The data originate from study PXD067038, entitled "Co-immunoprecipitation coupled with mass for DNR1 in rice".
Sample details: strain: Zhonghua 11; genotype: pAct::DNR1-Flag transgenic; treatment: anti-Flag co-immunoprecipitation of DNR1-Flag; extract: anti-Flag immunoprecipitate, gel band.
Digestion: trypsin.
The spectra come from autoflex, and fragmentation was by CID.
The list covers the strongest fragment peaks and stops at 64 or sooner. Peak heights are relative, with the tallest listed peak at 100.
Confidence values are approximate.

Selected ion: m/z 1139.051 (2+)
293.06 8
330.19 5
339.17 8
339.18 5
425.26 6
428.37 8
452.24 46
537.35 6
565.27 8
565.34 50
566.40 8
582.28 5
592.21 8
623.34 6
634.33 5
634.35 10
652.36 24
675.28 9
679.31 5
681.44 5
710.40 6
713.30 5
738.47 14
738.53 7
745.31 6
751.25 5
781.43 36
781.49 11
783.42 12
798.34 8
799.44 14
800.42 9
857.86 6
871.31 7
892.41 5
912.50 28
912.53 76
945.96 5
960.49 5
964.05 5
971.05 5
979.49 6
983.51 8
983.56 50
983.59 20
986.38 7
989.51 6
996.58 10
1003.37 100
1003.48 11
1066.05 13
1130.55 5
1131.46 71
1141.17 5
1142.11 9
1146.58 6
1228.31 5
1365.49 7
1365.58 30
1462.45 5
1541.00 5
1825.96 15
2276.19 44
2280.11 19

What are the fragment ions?
592.21 = y6+, 1003.37 = y10+, 1131.46 = y11+ +K, 1365.58 = y13+ +AY, 339.17 = b3+ +[Gln->pyro-Glu]-QVQ, 452.24 = b4+ +L, 565.34 = b5+ +I, 652.36 = b6+ +S, 799.44 = b7+ +F, 912.53 = b8+ +I, 983.56 = b9+ +A, 634.35 = b6-H2O+, 781.43 = b7-H2O+, 1130.55 = precursor-NH3++

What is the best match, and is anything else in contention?
[Gln->pyro-Glu]-QVQLISFIAYKPPGC[Carbamidomethyl]EESGGN
Match confidence: 99%
Other possibilities: none in contention

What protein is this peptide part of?
Ribulose bisphosphate carboxylase small subunit, chloroplastic 1 (RBCS, Q0INY7), residues 155 to 175 (shared; other genes: 2).

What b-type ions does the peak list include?
b3, b4, b5, b6, b7, b8 and b9.

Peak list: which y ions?
y6, y10, y11 and y13.